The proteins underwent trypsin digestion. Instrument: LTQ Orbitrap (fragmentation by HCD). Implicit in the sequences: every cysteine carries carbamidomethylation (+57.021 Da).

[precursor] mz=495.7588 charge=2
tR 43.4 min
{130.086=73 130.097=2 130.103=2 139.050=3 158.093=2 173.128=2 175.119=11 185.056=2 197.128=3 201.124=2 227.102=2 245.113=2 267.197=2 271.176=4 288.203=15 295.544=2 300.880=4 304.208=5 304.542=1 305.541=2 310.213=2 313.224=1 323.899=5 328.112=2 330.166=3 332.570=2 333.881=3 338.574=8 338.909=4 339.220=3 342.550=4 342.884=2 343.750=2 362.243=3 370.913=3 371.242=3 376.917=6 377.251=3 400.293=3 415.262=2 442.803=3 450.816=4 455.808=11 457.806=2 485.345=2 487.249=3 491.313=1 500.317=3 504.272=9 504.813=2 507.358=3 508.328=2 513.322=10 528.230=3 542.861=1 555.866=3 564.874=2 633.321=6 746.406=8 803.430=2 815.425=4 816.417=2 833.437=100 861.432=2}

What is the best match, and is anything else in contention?
  (me2)-ESIESEIR [strong, 90%]

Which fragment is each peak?
* 130.086 = a1
* 158.093 = y1-17
* 173.128 = SI-28 internal
* 175.119 = y1
* 201.124 = SI internal
* 227.102 = b2-18
* 245.113 = b2
* 271.176 = y2-17
* 288.203 = y2
* 330.166 = SIE internal
* 633.321 = y5
* 746.406 = y6
* 815.425 = y7-18
* 816.417 = y7-17
* 833.437 = y7

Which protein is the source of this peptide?
Transitional endoplasmic reticulum ATPase (Vcp, Q01853), residues 701 to 708.